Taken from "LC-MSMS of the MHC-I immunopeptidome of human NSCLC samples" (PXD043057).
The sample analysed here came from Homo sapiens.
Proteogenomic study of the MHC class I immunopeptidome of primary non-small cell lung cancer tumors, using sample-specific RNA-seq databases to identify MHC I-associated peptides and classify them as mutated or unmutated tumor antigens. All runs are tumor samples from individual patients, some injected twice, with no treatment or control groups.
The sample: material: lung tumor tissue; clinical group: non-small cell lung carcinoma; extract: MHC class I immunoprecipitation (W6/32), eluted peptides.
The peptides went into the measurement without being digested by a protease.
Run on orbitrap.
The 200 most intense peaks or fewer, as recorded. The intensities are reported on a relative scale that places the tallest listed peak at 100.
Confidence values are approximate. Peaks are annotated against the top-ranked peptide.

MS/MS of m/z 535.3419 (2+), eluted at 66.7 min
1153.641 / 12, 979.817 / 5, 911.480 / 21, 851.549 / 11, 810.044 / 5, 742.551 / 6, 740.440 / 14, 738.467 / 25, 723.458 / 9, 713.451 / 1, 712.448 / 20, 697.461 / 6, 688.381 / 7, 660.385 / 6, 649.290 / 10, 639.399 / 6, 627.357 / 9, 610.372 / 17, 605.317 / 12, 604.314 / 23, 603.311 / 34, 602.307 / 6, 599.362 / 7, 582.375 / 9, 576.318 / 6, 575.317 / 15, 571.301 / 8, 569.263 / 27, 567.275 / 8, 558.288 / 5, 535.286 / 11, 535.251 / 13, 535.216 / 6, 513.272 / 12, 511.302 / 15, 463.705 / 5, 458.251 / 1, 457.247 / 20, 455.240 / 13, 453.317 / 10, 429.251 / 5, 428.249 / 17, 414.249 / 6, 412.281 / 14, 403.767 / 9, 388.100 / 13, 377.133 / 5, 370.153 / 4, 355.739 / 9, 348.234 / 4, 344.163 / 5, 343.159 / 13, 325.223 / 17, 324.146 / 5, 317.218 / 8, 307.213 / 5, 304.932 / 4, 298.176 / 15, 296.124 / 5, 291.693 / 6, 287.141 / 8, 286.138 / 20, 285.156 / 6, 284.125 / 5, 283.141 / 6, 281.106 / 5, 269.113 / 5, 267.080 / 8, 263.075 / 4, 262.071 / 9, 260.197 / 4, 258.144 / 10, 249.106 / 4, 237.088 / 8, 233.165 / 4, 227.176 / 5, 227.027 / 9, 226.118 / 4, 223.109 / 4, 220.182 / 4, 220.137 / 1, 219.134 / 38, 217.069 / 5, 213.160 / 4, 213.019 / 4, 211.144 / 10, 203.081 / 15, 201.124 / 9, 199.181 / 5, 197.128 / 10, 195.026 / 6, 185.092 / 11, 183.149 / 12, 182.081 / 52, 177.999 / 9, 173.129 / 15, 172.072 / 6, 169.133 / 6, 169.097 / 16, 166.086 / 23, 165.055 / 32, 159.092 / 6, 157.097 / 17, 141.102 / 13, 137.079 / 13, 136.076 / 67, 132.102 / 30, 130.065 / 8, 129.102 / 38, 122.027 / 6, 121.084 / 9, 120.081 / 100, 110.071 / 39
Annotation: 132.102 = y(1) +L, 219.134 = y(2) +S, 325.223 = b(3) +KPV, 453.317 = b(4) +K, 639.399 = b(5) +W, 738.467 = b(6) +V, 851.549 = b(7) +I, 201.124 = y(2)-H2O, 307.213 = b(3)-H2O, 159.092 = imm W, 220.137 = y(2) iso1
Rank 1: KPVKWVISL (probable, 90%)
Molecular formula: C53H88N12O11; Backbone bonds with an ion: 6 of 8; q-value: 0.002; Protein's organism: Homo sapiens